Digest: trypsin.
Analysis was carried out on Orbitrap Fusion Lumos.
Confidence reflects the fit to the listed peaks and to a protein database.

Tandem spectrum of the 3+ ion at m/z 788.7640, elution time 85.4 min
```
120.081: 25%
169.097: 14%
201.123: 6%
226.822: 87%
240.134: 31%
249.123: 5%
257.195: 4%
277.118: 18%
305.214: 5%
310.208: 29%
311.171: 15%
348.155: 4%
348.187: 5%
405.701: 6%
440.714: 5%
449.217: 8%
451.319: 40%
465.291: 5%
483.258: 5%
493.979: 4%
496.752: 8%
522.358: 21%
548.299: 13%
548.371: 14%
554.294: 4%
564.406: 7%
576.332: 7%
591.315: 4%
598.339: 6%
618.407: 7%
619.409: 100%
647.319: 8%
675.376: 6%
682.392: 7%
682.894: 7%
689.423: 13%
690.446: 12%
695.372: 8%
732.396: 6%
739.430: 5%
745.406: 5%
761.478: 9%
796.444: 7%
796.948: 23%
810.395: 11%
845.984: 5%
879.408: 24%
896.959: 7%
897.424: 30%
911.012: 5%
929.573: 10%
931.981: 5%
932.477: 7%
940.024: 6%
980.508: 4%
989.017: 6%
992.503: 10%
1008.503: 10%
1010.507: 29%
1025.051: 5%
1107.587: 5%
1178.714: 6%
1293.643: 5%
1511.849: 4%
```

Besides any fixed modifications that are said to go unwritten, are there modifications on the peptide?
Yes, oxidation on M6 and a TMTpro tag on K21.

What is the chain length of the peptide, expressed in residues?
A total of 21 residues.

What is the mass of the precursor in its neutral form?
The calculation (m/z − 1.00728) × 3 returns 2363.270 Da.

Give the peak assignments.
{"immonium F": 120.081, "AAP internal": 240.134, "cleaved tag": 305.214, "y3++": 310.208, "AAPA internal": 311.171, "y1": 451.319, "y7++": 465.291, "y2": 522.358, "y3": 619.409, "y4": 690.446, "b7": 732.396, "y5": 761.478, "y7": 929.573, "a9": 980.508, "b9": 1008.503, "b12": 1293.643}

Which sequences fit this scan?
1. TGSLIM(+15.99)IFEVEGAAPAAAPAK(+304.21): 0.99

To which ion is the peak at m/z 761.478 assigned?
The ion y5 gives the peak at m/z 761.478; it corresponds to the last 5 residues (AAPAK), charge 1+.

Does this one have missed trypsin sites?
None present.

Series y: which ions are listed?
y1, y2, y3, y4, y5 and y7.

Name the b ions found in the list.
b7, b9 and b12.